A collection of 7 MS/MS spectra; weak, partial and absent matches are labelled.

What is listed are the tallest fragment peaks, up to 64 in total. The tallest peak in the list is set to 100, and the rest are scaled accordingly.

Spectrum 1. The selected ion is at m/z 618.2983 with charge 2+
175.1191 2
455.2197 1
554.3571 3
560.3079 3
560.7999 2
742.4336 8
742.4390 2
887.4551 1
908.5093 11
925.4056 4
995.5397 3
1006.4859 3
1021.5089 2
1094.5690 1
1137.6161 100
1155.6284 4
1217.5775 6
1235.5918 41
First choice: AASPS[Phospho]PQSVRR
Match confidence: 0.85
Runners-up: something unlisted (0.15)
Error: +0.1 ppm
Measured neutral mass: 1234.582 Da
Interpreted peaks:
ion	m/z
y1 +R	175.1191
y6	742.4336
y7++ +S[Phospho]	455.2197
y8 +P	1006.4859
y8-H3PO4	908.5093
y9-H3PO4	995.5397
p	1235.5918

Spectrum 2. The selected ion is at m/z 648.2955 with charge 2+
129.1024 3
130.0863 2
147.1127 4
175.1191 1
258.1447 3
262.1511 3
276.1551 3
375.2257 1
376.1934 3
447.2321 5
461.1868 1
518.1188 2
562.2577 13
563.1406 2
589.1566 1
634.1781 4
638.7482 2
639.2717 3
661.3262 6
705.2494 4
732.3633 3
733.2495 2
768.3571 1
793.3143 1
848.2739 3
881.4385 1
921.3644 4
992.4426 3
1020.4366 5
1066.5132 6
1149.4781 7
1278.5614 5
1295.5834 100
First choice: GGDGQINEQVEK plus a sodium ion in place of a proton (+21.982 Da), site not determined
Match confidence: 0.90
Measured neutral mass: 1294.576 Da
Interpreted peaks:
ion	m/z
y1 +K	147.1127
y2 +E	276.1551
y3 +V	375.2257
y6 +NE[Cation:Na]Q	768.3571
y7 +I	881.4385
y9 +GQ	1066.5132
b8	793.3143
b9 +Q	921.3644
b10 +V	1020.4366
b11 +E	1149.4781
y1-H2O	129.1024
y1-NH3	130.0863
y2-H2O	258.1447
a10	992.4426
p	1295.5834

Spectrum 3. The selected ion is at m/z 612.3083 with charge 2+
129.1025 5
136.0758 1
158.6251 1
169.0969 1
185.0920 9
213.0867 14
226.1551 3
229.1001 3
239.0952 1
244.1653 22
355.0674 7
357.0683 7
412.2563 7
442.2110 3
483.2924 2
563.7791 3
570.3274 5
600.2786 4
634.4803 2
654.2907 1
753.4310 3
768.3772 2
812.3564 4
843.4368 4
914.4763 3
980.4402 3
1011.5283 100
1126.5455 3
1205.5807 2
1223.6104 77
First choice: MPD[Dehydrated]P[Oxidation]SKSAPAPK
Match confidence: 0.20
Runners-up: M[Oxidation]PD[Dehydrated]PSKSAPAPK (0.15); something unlisted (0.65)
Localization is not certain.
Measured neutral mass: 1222.602 Da
Interpreted peaks, taking the likeliest candidate:
ion	m/z
y2 +PK	244.1653
y4 +PA	412.2563
y5 +A	483.2924
y6 +S	570.3274
b2 +MP	229.1001
b6	654.2907
b8 +SA	812.3564
b10 +PA	980.4402
y1-H2O	129.1025
y2-H2O	226.1551
p	1223.6104

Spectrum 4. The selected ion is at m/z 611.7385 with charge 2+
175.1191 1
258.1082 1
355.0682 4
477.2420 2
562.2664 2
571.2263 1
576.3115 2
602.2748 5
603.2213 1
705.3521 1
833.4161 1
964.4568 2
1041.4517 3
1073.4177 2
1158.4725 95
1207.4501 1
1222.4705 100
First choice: no peptide assigned
Measured neutral mass: 1221.462 Da

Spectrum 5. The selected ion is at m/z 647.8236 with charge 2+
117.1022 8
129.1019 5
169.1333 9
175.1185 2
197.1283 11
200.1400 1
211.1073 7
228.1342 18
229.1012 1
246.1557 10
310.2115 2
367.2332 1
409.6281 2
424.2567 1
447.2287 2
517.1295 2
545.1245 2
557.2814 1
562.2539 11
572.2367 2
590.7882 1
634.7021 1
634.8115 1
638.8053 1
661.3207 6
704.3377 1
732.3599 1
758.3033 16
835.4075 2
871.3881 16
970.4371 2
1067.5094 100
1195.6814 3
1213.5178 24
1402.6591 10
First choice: VQPVIGEN[Ammonia-loss]GGDAR
Match confidence: 0.70
Runners-up: something unlisted (0.30)
Measured neutral mass: 1293.633 Da
Interpreted peaks:
ion	m/z
y1 +R	175.1185
y2 +A	246.1557
y6	572.2367
y8 +GE	758.3033
y9 +I	871.3881
y11 +PV	1067.5094
b2 +VQ	228.1342
b4 +PV	424.2567
b2-NH3	211.1073
a2	200.1400
int. PV-CO	169.1333
int. PV	197.1283
int. PVI	310.2115
int. PVIG	367.2332

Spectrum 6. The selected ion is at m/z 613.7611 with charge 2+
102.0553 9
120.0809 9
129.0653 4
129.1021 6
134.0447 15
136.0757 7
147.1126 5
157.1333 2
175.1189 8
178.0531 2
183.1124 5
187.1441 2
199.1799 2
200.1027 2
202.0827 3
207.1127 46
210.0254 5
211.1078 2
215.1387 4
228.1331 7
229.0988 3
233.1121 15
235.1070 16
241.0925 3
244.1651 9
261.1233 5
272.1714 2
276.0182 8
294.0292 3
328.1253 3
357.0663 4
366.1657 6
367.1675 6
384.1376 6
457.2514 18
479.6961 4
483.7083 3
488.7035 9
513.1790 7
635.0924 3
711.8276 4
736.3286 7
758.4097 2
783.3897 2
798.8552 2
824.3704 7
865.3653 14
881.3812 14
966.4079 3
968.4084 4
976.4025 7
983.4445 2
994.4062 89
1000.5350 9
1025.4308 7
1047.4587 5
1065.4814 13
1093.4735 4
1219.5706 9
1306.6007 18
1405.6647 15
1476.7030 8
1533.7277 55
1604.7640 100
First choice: GGSGSGPTIEEVD + a sodium ion in place of a proton (+21.982 Da) (site open)
Match confidence: 0.90
Measured neutral mass: 1225.508 Da
Interpreted peaks:
ion	m/z
y1 +D	134.0447
y2 +V	233.1121
y3 +E[Cation:Na]	384.1376
y4 +E	513.1790
y7 +PTI	824.3704
y8 +G	881.3812
y9 +S	968.4084
y10 +G	1025.4308
b3 +GGS	202.0827
b11	994.4062
b12 +V	1093.4735
b4-H2O	241.0925
b5-H2O	328.1253
b11-H2O	976.4025
a11	966.4079
a12	1065.4814
Imm-E	102.0553

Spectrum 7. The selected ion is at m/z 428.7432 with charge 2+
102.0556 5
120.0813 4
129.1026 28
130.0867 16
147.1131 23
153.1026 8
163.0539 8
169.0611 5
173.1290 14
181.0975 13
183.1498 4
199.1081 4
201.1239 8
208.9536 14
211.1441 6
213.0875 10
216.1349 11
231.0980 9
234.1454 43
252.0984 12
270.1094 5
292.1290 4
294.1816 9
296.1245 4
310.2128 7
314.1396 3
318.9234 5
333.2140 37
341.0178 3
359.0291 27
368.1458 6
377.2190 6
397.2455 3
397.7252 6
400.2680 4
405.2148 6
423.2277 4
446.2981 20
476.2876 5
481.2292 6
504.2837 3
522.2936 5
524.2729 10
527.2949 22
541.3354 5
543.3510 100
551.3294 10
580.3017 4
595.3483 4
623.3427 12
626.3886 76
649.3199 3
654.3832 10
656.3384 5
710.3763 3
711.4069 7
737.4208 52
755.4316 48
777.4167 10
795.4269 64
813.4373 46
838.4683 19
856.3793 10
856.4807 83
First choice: TET[Dehydrated]PIVSK
Match confidence: 0.90
Error: +1.9 ppm
Measured neutral mass: 855.472 Da
Interpreted peaks:
ion	m/z
y1 +K	147.1131
y2 +S	234.1454
y3 +V	333.2140
y4 +I	446.2981
y5 +P	543.3510
y6 +T[Dehydrated]	626.3886
y7 +E	755.4316
b2 +TE	231.0980
b5 +T[Dehydrated]PI	524.2729
b6 +V	623.3427
b7 +S	710.3763
y1-H2O	129.1026
y1-NH3	130.0867
y2-H2O	216.1349
y7-H2O	737.4208
b2-H2O	213.0875
b3-H2O	296.1245
a6	595.3483
p	856.4807
int. T[Dehydrated]P-CO	153.1026
int. T[Dehydrated]P	181.0975
int. PI-CO	183.1498
int. PI	211.1441
int. T[Dehydrated]PI	294.1816
int. PIV	310.2128
int. PIVS	397.2455
int. ET[Dehydrated]PI	423.2277
Imm-E	102.0556

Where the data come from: The sample originates from Homo sapiens. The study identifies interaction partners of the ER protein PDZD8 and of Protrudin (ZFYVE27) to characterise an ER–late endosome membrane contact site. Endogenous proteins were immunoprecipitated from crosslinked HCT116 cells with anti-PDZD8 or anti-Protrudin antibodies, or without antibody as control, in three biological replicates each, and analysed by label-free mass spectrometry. Digestion was done with trypsin. These spectra were measured on Q Exactive Plus. Fragments with a clear isotope pattern were recalculated as singly charged ions.